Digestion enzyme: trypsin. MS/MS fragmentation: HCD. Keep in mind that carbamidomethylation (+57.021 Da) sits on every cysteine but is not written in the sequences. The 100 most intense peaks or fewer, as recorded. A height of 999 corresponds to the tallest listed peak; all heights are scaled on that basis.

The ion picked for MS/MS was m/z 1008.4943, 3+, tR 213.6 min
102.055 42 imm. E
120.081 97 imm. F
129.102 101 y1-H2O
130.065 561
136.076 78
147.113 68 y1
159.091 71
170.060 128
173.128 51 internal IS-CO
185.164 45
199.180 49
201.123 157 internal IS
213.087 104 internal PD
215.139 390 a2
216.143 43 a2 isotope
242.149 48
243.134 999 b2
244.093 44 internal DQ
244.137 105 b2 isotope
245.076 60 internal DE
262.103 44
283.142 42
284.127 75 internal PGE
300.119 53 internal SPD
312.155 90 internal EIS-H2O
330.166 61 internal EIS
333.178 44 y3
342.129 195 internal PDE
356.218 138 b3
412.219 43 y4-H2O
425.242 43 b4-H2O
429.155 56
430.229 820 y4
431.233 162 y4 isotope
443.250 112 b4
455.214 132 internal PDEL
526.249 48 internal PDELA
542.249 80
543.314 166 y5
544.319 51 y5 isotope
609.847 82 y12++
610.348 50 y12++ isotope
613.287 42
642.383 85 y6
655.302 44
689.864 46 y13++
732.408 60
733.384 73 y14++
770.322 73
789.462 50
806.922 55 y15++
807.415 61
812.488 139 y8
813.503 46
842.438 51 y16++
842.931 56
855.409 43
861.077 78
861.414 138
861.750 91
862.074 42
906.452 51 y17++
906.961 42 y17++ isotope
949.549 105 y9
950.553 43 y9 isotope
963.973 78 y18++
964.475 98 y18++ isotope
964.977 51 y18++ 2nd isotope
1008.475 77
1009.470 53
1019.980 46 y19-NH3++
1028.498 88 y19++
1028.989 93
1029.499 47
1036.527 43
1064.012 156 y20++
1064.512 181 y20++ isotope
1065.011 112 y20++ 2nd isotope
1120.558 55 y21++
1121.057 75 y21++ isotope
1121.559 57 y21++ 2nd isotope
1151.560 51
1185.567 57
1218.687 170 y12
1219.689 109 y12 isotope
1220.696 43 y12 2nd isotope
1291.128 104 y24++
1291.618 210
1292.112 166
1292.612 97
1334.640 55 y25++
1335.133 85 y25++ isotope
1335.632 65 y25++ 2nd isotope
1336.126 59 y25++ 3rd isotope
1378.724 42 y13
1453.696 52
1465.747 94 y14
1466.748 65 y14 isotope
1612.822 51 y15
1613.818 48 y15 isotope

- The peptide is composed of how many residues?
  Peptide length = 28 residues.

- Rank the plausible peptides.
  IEISPDELAEDQAFSCPTAHGIVLPGEK, probability 99%